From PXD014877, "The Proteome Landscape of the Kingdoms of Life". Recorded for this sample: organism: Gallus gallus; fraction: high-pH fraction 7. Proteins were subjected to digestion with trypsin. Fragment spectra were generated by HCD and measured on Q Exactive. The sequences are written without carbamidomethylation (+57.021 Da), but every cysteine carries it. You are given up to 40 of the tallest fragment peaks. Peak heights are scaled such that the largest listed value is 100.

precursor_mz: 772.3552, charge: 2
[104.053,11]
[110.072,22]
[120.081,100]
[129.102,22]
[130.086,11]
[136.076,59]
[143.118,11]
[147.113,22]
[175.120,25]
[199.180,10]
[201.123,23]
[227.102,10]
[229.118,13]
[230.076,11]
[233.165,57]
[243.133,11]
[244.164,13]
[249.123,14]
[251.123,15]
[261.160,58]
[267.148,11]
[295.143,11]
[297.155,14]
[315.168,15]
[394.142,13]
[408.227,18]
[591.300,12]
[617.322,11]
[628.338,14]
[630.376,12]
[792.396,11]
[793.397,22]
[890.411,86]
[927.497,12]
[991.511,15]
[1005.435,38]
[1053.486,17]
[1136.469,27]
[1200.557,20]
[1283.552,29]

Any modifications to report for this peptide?
No reportable modification.

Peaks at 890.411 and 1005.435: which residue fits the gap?
Here the gap is 115.024, a match for aspartate (D) with its residue mass of 115.027.

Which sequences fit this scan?
- IFFMDPSDLDTDK | 0.99

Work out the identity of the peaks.
104.053,Imm-M
120.081,Imm-F
129.102,y1-H2O
130.086,y1-NH3
147.113,y1
201.123,int. DL-CO
229.118,int. DL
233.165,a2
261.160,b2
267.148,int. FF-CO
295.143,int. FF
394.142,int. FMD
408.227,b3
591.300,y5
890.411,y8
1005.435,y9
1136.469,y10
1283.552,y11

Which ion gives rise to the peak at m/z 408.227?
m/z 408.227: b3, the first 3 residues (IFF), charge 1+.

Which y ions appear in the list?
y1, y5, y8, y9, y10 and y11.

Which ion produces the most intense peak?
m/z 120.081 = Imm-F; the immonium ion of phenylalanine.

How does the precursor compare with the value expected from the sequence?
Calculated m/z: 772.3529; error: +3.0 ppm.